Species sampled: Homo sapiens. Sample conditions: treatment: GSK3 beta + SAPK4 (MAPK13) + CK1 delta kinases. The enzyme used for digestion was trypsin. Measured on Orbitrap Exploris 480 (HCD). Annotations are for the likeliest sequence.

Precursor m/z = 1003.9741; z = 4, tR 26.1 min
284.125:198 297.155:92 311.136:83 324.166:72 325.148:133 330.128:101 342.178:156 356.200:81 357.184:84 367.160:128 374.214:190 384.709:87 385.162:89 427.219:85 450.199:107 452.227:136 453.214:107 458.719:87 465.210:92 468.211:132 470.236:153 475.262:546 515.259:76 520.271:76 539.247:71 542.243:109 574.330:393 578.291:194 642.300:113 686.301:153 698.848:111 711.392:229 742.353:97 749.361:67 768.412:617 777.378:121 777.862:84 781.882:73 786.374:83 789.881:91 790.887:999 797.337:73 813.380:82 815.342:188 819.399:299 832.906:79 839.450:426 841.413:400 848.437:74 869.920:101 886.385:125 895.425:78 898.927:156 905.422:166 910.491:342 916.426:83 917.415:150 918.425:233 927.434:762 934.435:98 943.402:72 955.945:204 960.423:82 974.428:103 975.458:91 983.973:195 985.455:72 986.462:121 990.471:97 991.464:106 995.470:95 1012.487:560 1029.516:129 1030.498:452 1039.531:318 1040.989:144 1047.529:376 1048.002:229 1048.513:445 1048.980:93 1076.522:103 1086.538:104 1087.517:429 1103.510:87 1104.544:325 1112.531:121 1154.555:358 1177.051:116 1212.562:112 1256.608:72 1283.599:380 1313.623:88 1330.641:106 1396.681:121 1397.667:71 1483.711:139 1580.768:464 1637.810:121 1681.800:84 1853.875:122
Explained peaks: nothing assigned
Assignment: none found
Neutral mass: 4011.867 Da